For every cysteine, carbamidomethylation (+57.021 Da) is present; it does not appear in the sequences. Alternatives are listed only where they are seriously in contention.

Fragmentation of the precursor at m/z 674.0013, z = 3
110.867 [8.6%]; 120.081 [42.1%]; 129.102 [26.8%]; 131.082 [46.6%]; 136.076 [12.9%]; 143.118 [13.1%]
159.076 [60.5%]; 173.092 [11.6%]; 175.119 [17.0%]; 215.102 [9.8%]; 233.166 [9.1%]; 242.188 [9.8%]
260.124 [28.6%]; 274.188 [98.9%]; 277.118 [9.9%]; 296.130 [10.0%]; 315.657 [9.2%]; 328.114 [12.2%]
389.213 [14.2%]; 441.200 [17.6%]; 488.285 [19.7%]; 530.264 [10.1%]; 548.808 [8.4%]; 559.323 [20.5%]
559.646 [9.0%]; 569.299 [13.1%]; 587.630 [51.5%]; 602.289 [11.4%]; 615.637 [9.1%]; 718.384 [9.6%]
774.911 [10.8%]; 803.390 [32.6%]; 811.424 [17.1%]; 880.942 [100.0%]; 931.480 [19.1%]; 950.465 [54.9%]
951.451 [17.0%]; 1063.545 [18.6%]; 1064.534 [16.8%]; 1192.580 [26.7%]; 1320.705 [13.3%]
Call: SATPDDLKEIFEDAVDVR
Confidence: secure, 99%
PTMs: none; Molecular formula: C87H138N22O33; Mass error: +1.2 ppm; Backbone bonds with an ion: 12 of 17; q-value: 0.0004; Precursor neutral mass: 2018.982 Da; Cleavage: one end was not made by the enzyme; Residues whose order the peaks leave open: S1-A2, P4-D5, D6-K8, E12-D13
Assigned peaks: y1 (175.119); y2 (274.188); y3 (389.213); y4 (488.285); y5 (559.323); y7 (803.390); y8 (950.465); y9 (1063.545); y10 (1192.580); y13^2 (774.911); y15^2 (880.942); y15^3 (587.630); b2 (159.076); b3 (260.124); a2 (131.082); internal AT (173.092); internal VD (215.102); internal LK (242.188); internal FE (277.118); internal PDD (328.114); internal PDDL (441.200); imm. F (120.081)

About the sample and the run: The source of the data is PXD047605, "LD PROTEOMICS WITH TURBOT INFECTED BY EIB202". Sampled organism(s): Scophthalmus maximus. The sample: material: liver lipid droplets; time: 48 hours post-injection; treatment: PBS injection (control). The proteins had been digested by trypsin. Instrument: Q Exactive HF; fragmentation: HCD.